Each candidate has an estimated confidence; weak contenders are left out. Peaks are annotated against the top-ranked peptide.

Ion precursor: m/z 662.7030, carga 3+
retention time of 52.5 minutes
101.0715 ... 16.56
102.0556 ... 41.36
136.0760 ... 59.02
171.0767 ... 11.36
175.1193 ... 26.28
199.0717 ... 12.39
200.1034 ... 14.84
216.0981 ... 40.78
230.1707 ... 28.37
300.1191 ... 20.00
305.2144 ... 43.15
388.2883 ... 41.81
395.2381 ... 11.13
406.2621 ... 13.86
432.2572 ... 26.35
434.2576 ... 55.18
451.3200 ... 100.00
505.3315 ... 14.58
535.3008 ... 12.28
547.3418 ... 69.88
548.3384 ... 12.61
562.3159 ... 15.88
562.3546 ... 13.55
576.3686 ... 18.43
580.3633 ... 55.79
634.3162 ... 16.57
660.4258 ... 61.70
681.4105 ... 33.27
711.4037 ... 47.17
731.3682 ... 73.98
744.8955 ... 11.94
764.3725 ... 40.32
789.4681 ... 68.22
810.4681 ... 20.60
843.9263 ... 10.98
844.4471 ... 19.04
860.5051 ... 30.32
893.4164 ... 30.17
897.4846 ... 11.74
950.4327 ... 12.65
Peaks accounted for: 451.32 (y1), 580.36 (y2), 681.41 (y3), 897.48 (y5), 434.26 (b1), 547.34 (b2), 660.43 (b3), 789.47 (b4), 860.51 (b5), 562.35 (y2-H2O), 406.26 (a1), 200.10 (int(AQ)), 101.07 (imm. Q), 102.06 (imm. E), 305.21 (whole tag)
Suggested sequence: (tmtpro)-ELIEAQTSETEK(tmtpro), probability 0.99
Elemental formula: C73[13C]14H146N16[15N]4O31
Calculated monoisotopic mass: 1985.0814 Da
From protein: AT2G24420 protein (At2g24420, Q9ZQ26)
Precursor neutral mass: 1985.087 Da
Residues the ladder does not order: Q6-T7, S8-E9

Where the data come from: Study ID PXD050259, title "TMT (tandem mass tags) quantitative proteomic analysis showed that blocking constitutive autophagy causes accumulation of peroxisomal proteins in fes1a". In terms of species, the sample is from Arabidopsis thaliana. The sample: material: seedlings; medium: MS solid medium. Digestion: trypsin. Fragmentation was carried out by HCD, with Q Exactive HF as the instrument.